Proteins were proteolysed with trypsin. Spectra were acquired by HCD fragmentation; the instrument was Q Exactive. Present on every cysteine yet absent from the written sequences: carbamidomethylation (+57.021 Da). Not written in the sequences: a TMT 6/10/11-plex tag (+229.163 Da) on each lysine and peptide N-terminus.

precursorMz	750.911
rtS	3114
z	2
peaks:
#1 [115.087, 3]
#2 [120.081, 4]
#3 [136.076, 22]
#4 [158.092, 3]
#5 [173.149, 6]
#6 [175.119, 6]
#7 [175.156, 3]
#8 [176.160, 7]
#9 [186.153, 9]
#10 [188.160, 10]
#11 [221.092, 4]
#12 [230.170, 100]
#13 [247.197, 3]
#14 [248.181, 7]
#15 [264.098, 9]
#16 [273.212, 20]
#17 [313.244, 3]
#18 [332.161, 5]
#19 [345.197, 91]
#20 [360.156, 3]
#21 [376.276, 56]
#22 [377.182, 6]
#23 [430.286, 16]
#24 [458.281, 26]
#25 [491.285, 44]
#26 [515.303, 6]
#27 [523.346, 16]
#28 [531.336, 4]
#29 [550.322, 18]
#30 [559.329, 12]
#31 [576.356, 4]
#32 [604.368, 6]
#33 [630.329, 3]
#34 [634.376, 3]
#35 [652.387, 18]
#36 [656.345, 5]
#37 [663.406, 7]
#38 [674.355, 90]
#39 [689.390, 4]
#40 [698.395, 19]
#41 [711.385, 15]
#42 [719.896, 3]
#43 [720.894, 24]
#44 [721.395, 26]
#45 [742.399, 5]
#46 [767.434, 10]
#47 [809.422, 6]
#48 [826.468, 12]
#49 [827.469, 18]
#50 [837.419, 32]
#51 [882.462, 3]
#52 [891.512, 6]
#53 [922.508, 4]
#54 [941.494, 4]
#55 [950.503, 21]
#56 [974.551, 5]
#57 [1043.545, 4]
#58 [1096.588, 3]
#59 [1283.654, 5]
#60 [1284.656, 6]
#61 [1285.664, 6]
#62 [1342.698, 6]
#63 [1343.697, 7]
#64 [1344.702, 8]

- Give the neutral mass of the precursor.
  Neutral mass = 2 × (m/z − 1.00728) = 1499.807 Da.

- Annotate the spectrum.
  230.170 whole tag | 345.197 b1 | 376.276 y1 | 430.286 a2 | 458.281 b2 | 559.329 a3 | 656.345 b4-18 | 674.355 b4 | 742.399 precursor-17^2

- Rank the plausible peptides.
  DIESHAENK - 0.90

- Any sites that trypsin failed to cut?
  Missed cleavages: none.

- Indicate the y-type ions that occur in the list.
  y1.

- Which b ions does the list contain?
  b1, b2 and b4.